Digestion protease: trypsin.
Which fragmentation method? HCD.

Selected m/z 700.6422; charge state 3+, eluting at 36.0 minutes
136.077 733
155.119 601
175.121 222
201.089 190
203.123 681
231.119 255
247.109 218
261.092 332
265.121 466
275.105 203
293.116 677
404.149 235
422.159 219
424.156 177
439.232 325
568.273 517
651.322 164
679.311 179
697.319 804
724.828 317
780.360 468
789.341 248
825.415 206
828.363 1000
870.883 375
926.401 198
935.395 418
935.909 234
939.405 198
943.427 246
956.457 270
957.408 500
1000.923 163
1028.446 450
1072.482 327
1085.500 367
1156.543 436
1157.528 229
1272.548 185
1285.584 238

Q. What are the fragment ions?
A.
175.121,y1
439.232,y3
568.273,y4
697.319,y5
828.363,y6
957.408,y7
1028.446,y8
651.322,b5
780.360,b6
943.427,b7
1072.482,b8
1272.548,b10
679.311,y5-H2O
939.405,y7-H2O
926.401,b7-NH3
201.089,EA internal
203.123,VM-CO internal
231.119,VM internal
247.109,TY-H2O internal
261.092,ME internal
265.121,TY internal
275.105,EY-H2O internal
293.116,EY internal
404.149,EYE-H2O internal
422.159,EYE internal
424.156,MEY internal
136.077,imm(Y)

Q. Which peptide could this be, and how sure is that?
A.
  KVMEYEYEAEMEETYR [0.99]

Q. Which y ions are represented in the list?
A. y1, y3, y4, y5, y6, y7 and y8.

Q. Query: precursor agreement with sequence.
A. Compared with the calculated m/z (700.6361), the error amounts to +8.8 ppm.

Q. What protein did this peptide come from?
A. YLP motif-containing protein 1 (YLPM1, P49750), residues 1895 to 1910.